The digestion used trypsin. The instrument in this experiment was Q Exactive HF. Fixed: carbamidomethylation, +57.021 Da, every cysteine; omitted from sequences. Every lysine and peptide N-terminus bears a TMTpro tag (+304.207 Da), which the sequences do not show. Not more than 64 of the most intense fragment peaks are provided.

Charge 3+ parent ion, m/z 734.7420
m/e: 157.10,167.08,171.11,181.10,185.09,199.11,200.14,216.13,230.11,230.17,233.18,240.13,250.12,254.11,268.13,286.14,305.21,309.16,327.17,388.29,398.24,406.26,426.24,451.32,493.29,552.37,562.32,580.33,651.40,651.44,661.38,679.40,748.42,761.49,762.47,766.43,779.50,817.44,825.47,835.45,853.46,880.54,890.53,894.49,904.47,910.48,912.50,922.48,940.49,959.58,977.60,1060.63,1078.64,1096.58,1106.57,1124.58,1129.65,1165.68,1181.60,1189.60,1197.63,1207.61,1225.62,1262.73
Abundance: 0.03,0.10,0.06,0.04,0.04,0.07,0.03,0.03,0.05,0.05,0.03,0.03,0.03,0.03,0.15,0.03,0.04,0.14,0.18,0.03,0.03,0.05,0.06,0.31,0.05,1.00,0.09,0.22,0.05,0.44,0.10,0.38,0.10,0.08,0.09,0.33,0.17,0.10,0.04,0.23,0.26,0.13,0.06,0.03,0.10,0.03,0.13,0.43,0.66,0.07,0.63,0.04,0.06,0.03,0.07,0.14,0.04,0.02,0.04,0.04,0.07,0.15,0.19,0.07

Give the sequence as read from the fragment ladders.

Precursor (3+) at m/z 734.7420: neutral mass 2201.204 Da.

y series read C-terminus first; origin at water plus a proton (19.018):
y1 451.32: +432.30 = K(+304.21)
y2 552.37: +101.05 = T
y3 651.44: +99.07 = V
y4 779.50: +128.06 = Q
y5 880.54: +101.04 = T
y6 977.60: +97.06 = P
y7 1078.64: +101.04 = T
y8 1165.68: +87.04 = S
y9 1262.73: +97.05 = P
What is left from the last y ion to MH+: 939.48 = a gap, not read here

The b ions, taken from the N-terminus, build up from a proton (1.007):
b1 406.26: +405.25 = T with the terminal +304.21
b2 493.29: +87.03 = S
b3 580.33: +87.04 = S
b4 679.40: +99.07 = V
b5 766.43: +87.03 = S
b6 853.46: +87.03 = S
b7 940.49: +87.03 = S
b9 1124.58: +184.09 = a gap that could be P + S
b10 1225.62: +101.04 = T

The sequence assigned to this spectrum is TSSVSSSPSTPTQVTK, and its computed mass is 2201.204 Da.

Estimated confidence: 99%
Interpreted peaks: 157.10 (int SP-CO), 167.08 (int SP-H2O), 171.11 (int TP-CO), 181.10 (int TP-H2O), 185.09 (int SP), 199.11 (int TP), 230.11 (int TQ), 268.13 (int PST-H2O), 286.14 (int PST), 305.21 (intact tag), 309.16 (int PTQ-H2O), 327.17 (int PTQ), 406.26 (b1), 426.24 (int PTQV), 451.32 (y1), 493.29 (b2), 552.37 (y2), 562.32 (b3-H2O), 580.33 (b3), 651.40 (a4), 651.44 (y3), 661.38 (b4-H2O), 679.40 (b4), 748.42 (b5-H2O), 761.49 (y4-H2O), 762.47 (y4-NH3), 766.43 (b5), 779.50 (y4), 825.47 (a6), 835.45 (b6-H2O), 853.46 (b6), 880.54 (y5), 912.50 (a7), 922.48 (b7-H2O), 940.49 (b7), 959.58 (y6-H2O), 977.60 (y6), 1060.63 (y7-H2O), 1078.64 (y7), 1096.58 (a9), 1106.57 (b9-H2O), 1124.58 (b9), 1165.68 (y8), 1197.63 (a10), 1207.61 (b10-H2O), 1225.62 (b10), 1262.73 (y9)